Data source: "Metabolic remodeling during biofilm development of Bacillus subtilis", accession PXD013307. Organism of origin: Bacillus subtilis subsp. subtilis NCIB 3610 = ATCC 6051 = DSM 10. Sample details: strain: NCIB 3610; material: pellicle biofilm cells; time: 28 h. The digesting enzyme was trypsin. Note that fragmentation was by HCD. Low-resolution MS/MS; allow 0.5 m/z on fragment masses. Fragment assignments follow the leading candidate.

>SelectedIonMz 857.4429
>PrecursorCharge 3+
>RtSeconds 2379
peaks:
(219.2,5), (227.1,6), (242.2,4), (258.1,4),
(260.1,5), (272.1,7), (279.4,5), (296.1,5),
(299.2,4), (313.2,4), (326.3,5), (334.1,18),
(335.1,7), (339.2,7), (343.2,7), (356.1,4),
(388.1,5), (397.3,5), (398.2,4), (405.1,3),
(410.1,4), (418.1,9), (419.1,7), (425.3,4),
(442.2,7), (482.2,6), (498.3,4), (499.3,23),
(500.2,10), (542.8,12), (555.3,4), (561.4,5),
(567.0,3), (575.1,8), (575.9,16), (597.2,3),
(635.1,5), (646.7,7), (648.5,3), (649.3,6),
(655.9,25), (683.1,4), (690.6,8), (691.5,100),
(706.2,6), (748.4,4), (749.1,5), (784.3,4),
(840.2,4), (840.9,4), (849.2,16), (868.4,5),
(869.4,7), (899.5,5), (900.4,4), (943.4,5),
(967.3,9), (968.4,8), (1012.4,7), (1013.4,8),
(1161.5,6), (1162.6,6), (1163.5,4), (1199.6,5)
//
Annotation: y(2) +LK (260.1), y(4) +GA (388.1), y(13) (1161.5), b(3) +NK[+70.0419]E (442.2), b(4) +L (555.3), b(9) (1012.4), b(14)^2+ (784.3), y(2)-H2O (242.2), y(5)-H2O (499.3), b(2)-NH3 (296.1), y(5)-H2O isotope (500.2), y(13) isotope (1162.6)
Peptide call: NK[+70.0419]ELAESGIHFIGTGVSGGEEGALK
Match probability: 85%
Modifications: butyrylation on K2; Chemical formula: C112H180N30O39; Monoisotopic mass: 2569.3024 Da; Precursor error: +1.7 ppm; Matched intensity: 16%; Cleavages seen: 7 of 24; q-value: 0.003; Protein: 6-phosphogluconate dehydrogenase, NADP(+)-dependent, decarboxylating (gndA, P80859); Species: Bacillus subtilis; Measured neutral mass: 2569.307 Da